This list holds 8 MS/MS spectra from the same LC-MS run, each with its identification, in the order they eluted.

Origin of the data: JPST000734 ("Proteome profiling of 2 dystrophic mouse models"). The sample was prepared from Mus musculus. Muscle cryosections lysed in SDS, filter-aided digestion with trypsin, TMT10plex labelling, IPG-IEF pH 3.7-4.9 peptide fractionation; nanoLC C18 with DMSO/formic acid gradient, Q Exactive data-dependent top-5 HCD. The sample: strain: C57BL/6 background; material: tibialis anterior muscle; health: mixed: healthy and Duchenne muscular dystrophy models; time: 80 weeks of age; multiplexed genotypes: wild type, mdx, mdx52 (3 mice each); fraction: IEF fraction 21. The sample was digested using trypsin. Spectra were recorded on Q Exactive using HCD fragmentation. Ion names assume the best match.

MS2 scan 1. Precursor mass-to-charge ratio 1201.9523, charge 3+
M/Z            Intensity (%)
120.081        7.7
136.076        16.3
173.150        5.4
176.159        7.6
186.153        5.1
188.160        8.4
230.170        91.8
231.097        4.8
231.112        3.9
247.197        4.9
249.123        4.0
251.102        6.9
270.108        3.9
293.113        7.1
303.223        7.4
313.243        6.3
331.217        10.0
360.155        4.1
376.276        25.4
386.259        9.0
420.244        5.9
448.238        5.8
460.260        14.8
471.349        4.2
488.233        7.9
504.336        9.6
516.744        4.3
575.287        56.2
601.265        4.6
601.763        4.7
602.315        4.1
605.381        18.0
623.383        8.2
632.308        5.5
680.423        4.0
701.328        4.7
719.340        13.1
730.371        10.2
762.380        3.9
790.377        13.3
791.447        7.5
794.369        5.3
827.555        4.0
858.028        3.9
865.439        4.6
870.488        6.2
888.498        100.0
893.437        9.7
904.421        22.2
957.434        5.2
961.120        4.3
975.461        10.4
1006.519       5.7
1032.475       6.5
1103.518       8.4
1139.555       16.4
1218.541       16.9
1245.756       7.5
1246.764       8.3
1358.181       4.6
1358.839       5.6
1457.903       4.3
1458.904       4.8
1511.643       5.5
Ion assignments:
- y1+, 376.276
- y2+, 504.336
- y3+, 605.381
- y5+, 791.447
- y6+, 888.498
- y7+, 1245.756
- y7++, 623.383
- y8+, 1358.839
- y9+, 1457.903
- y12++, 858.028
- b1+, 331.217
- b2+, 460.260
- b3+, 575.287
- b4+, 632.308
- b5+, 719.340
- b6+, 790.377
- b7+, 904.421
- b8+, 975.461
- b9+, 1032.475
- b10+, 1103.518
- b11+, 1218.541
- y6-H2O+, 870.488
- b5-H2O+, 701.328
- a1+, 303.223
- a6+, 762.380
- int(TE), 231.097
- int(FT-H2O), 231.112
- int(FT), 249.123
- int(YE), 293.113
- int(LK(tmt)), 471.349
- imm F, 120.081
- imm Y, 136.076
- tag ion, 230.170
- y7+ isotope, 1246.764
- y9+ isotope, 1458.904
Proposed peptide: (tmt)-TEDGSANAGADYEFTEGTVVLK(tmt)PGETQK(tmt) at M+2 [99%]

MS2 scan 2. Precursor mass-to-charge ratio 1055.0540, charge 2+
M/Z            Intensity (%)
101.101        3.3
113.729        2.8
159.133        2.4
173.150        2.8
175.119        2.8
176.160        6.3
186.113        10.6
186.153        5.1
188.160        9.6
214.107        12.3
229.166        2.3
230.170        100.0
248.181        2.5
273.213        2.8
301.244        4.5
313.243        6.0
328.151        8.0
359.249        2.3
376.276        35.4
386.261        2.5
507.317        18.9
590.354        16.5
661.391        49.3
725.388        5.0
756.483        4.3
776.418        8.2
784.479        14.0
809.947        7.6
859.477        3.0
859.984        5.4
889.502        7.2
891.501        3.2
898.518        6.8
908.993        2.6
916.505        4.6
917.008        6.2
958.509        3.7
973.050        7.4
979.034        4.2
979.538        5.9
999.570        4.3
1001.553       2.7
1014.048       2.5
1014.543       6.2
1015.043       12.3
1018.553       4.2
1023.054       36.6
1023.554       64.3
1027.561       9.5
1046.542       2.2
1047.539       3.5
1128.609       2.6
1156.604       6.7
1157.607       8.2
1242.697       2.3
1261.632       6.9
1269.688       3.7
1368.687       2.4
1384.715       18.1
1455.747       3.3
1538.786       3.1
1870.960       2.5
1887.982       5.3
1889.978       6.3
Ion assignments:
- y1+, 376.276
- y2+, 507.317
- y4+, 725.388
- b4+, 784.479
- b5+, 898.518
- b6+, 1027.561
- b7+, 1156.604
- b8+, 1269.688
- b9+, 1384.715
- b10+, 1455.747
- y1-NH3+, 359.249
- y3-CH4SO+, 590.354
- y4-CH4SO+, 661.391
- y5-CH4SO+, 776.418
- y6-CH4SO+, 889.502
- y9-CH4SO+, 1261.632
- b11-CH4SO+, 1538.786
- a4+, 756.483
- a6+, 999.570
- a7+, 1128.609
- p-CH4SO++, 1023.054
- p-NH3++, 1046.542
- tag ion, 230.170
- p-CH4SO++ isotope, 1023.554
- b7+ isotope, 1157.607
Proposed peptide: (tmt)-LNVK(succ)NEELDAM(ox)MK(tmt) [90%]

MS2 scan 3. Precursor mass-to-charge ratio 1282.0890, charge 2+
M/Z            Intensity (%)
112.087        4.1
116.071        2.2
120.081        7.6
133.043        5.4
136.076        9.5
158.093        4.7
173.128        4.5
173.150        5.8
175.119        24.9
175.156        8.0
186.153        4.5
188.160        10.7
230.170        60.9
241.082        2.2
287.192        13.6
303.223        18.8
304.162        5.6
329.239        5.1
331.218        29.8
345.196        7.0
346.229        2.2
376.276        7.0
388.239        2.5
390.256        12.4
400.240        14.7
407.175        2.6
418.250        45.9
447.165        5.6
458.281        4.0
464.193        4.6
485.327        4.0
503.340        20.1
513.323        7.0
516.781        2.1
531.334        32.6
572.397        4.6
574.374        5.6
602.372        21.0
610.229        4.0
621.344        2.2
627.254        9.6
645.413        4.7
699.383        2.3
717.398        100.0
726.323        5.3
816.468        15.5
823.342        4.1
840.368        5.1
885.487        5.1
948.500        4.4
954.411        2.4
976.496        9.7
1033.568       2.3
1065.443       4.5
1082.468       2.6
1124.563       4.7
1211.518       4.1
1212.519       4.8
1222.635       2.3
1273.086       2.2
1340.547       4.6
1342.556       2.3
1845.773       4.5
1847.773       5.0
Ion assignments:
- y1+, 175.119
- y2+, 304.162
- y3+, 464.193
- y4+, 627.254
- y5+, 726.323
- y6+, 840.368
- y7+, 954.411
- y8+, 1082.468
- y9+, 1211.518
- y10+, 1340.547
- b1+, 331.218
- b2+, 418.250
- b3+, 531.334
- b4+, 602.372
- b5+, 717.398
- b6+, 816.468
- b7+, 976.496
- b9+, 1222.635
- y1-NH3+, 158.093
- y3-NH3+, 447.165
- y4-NH3+, 610.229
- y6-NH3+, 823.342
- y8-NH3+, 1065.443
- b2-H2O+, 400.240
- b3-H2O+, 513.323
- b5-H2O+, 699.383
- a1+, 303.223
- a2+, 390.256
- a3+, 503.340
- a4+, 574.374
- a7+, 948.500
- p-NH3++, 1273.086
- int(VC(cam)F), 407.175
- imm R-NH3, 112.087
- imm F, 120.081
- imm C(cam), 133.043
- imm Y, 136.076
- tag ion, 230.170
- y9+ isotope, 1212.519
Proposed peptide: (tmt)-TSLADVC(cam)FVEEQNNVYC(cam)ER at M+1 [90%]

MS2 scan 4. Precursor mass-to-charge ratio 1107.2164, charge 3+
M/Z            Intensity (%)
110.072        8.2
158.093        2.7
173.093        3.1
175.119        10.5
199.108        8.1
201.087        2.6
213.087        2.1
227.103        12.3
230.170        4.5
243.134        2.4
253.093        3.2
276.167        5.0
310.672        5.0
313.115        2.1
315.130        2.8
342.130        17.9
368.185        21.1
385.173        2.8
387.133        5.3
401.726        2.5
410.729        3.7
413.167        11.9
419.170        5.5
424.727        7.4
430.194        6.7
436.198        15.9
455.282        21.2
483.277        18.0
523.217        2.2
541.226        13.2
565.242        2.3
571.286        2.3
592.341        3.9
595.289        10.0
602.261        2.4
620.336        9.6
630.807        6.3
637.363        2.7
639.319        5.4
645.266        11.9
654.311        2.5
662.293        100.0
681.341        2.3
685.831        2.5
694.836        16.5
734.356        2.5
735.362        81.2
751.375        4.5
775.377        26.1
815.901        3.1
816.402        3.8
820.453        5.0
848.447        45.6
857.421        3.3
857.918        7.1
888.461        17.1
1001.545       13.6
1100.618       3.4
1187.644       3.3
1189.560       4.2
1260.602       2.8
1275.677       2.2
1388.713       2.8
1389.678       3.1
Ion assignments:
- y1+, 175.119
- y2+, 276.167
- y3+, 436.198
- y4+, 565.242
- y5+, 662.293
- y6+, 775.377
- y7+, 888.461
- y8+, 1001.545
- y9+, 1100.618
- y10+, 1187.644
- y12+, 1388.713
- b3+, 483.277
- b4+, 620.336
- b4++, 310.672
- b5+, 735.362
- b5++, 368.185
- b6+, 848.447
- b6++, 424.727
- b9+, 1189.560
- b9++, 595.289
- b10+, 1260.602
- b10++, 630.807
- b11++, 694.836
- b12++, 751.375
- b13++, 815.901
- y1-NH3+, 158.093
- y3-NH3+, 419.170
- y5-NH3+, 645.266
- b11-H2O++, 685.831
- b14-H2O++, 857.421
- b14-NH3++, 857.918
- a3+, 455.282
- a4+, 592.341
- a6+, 820.453
- int(TA), 173.093
- int(PE-CO), 199.108
- int(AE), 201.087
- int(PE), 227.103
- int(LE), 243.134
- int(HD), 253.093
- int(DAQ), 315.130
- int(PED), 342.130
- int(PEC(cam)), 387.133
- int(PEDA), 413.167
- int(PEDAQ), 541.226
- int(PEDAQL), 654.311
- imm H, 110.072
- tag ion, 230.170
- b13++ isotope, 816.402
Proposed peptide: (tmt)-D(-h2o)GVHDIPEDAQLETAENSSVIIIPEC(cam)TR [85%]

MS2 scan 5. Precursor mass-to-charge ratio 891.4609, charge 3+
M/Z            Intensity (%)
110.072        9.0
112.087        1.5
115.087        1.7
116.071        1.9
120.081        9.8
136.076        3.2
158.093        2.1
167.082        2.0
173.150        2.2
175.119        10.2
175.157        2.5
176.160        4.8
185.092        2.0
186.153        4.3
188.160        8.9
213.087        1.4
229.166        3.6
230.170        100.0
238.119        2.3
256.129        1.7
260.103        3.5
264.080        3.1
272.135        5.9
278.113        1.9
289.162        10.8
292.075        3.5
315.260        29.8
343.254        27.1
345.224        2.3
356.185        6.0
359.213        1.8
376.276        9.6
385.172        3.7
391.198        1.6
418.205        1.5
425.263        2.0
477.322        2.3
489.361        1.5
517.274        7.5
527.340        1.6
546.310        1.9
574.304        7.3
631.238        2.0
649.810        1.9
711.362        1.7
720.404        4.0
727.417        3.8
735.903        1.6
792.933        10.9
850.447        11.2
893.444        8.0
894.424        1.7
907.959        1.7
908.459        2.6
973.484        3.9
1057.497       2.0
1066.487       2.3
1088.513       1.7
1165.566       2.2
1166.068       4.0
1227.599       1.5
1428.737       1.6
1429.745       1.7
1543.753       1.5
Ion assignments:
- y1+, 175.119
- y2+, 289.162
- y3+, 418.205
- y4+, 517.274
- y7+, 894.424
- y8+, 1057.497
- y10+, 1227.599
- y11++, 792.933
- y12++, 850.447
- y13++, 907.959
- y18++, 1165.566
- b1+, 343.254
- b3+, 527.340
- b5+, 727.417
- b7+, 973.484
- b8+, 1088.513
- y1-NH3+, 158.093
- y2-NH3+, 272.135
- b9-NH3+, 1428.737
- a1+, 315.260
- int(PSA-H2O), 238.119
- int(PSA), 256.129
- int(PSAE), 385.172
- int(PSAEMN(deam)), 631.238
- imm R-NH3, 112.087
- imm F, 120.081
- imm Y, 136.076
- tag ion, 230.170
- y13++ isotope, 908.459
- y18++ isotope, 1166.068
- b9-NH3+ isotope, 1429.745
Proposed peptide: (tmt)-IPSAEMN(deam)DK(tmt)GLYTFEVENR [99%]

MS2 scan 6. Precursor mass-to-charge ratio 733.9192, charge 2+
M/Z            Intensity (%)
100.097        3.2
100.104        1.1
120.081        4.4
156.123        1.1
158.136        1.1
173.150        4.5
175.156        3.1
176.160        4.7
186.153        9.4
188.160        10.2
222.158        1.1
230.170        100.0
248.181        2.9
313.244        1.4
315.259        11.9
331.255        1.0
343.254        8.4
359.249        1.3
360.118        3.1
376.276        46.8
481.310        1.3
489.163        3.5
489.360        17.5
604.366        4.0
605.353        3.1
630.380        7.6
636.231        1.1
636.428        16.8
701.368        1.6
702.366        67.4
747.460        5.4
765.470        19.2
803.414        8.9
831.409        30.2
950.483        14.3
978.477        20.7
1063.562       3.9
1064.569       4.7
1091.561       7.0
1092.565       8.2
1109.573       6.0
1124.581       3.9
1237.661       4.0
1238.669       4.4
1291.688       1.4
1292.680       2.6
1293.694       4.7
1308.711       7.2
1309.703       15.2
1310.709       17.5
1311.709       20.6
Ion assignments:
- y1+, 376.276
- y2+, 489.360
- y3+, 636.428
- y4+, 765.470
- y7+, 1124.581
- b1+, 343.254
- b3+, 605.353
- b4+, 702.366
- b5+, 831.409
- b6+, 978.477
- b7+, 1091.561
- y1-NH3+, 359.249
- y4-H2O+, 747.460
- a1+, 315.259
- a5+, 803.414
- a6+, 950.483
- a7+, 1063.562
- int(DFD(-h2o)), 360.118
- int(DFD(-h2o)E), 489.163
- imm F, 120.081
- tag ion, 230.170
- a7+ isotope, 1064.569
- b7+ isotope, 1092.565
Proposed peptide: (tmt)-IDFD(-h2o)EFLK(tmt) [85%]; alternatively (tmt)-ID(-h2o)FDEFLK(tmt) [5%]

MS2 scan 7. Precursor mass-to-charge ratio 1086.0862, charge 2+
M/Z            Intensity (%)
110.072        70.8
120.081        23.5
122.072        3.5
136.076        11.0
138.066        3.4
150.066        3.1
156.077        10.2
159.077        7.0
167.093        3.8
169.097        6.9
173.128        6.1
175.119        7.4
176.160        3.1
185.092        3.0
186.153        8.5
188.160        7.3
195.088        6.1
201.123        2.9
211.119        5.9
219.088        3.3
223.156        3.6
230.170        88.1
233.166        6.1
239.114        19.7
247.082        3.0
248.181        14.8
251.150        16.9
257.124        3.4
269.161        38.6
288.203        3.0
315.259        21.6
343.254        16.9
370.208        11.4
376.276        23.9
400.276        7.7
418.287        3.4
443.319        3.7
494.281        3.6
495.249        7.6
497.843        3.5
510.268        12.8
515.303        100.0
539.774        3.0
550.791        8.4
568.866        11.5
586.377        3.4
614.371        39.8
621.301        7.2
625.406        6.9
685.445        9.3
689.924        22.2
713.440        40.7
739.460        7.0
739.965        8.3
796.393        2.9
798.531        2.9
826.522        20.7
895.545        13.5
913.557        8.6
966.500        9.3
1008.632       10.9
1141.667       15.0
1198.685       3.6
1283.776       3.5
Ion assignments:
- y2+, 269.161
- y3+, 370.208
- b1+, 343.254
- b2+, 400.276
- b3+, 515.303
- b4+, 614.371
- b5+, 713.440
- b6+, 826.522
- b7+, 913.557
- b9+, 1141.667
- b10+, 1198.685
- y2-H2O+, 251.150
- y5-CH4SO+, 510.268
- y8-CH4SO+, 796.393
- y10-CH4SO+, 966.500
- y12-NH3++, 621.301
- b7-H2O+, 895.545
- b8-H2O+, 1008.632
- a1+, 315.259
- a4+, 586.377
- a5+, 685.445
- a6+, 798.531
- int(SA), 159.077
- int(LS-CO), 173.128
- int(LS), 201.123
- int(TH-CO), 211.119
- int(TH), 239.114
- int(AQG), 257.124
- imm H, 110.072
- tag ion, 230.170
Proposed peptide: (tmt)-IGDVVLSIDGISAQGM(ox)THL [99%]

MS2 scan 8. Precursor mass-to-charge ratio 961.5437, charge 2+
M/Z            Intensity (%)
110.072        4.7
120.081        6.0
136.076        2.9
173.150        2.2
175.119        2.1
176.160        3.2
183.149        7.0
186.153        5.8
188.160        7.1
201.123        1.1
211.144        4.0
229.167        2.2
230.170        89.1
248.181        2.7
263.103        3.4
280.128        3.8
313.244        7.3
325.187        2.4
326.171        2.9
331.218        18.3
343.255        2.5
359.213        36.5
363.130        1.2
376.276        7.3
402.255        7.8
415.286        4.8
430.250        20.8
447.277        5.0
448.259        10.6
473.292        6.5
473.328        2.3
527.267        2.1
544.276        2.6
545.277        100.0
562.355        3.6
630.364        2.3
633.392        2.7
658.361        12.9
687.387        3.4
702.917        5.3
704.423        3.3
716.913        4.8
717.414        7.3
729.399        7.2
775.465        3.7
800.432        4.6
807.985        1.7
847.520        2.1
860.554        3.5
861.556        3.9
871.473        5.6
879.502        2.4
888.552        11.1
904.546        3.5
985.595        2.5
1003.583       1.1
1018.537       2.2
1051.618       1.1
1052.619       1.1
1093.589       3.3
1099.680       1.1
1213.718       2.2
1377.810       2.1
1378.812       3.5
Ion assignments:
- y2+, 280.128
- y5+, 847.520
- y6+, 904.546
- y7+, 1051.618
- y11+, 1377.810
- b1+, 359.213
- b2+, 430.250
- b3+, 545.277
- b4+, 658.361
- b5+, 729.399
- b6+, 800.432
- b7+, 871.473
- b8+, 1018.537
- b10++, 716.913
- y2-NH3+, 263.103
- b3-H2O+, 527.267
- a1+, 331.218
- a2+, 402.255
- a4+, 630.364
- int(PI-CO), 183.149
- int(PI), 211.144
- int(PIN), 325.187
- int(GK(tmt)), 415.286
- int(FGK(tmt)), 562.355
- int(AFGK(tmt)), 633.392
- imm F, 120.081
- tag ion, 230.170
- b10++ isotope, 717.414
- y7+ isotope, 1052.619
- y11+ isotope, 1378.812
Proposed peptide: (tmt)-EAN(deam)LAAAFGK(tmt)PINF [99%]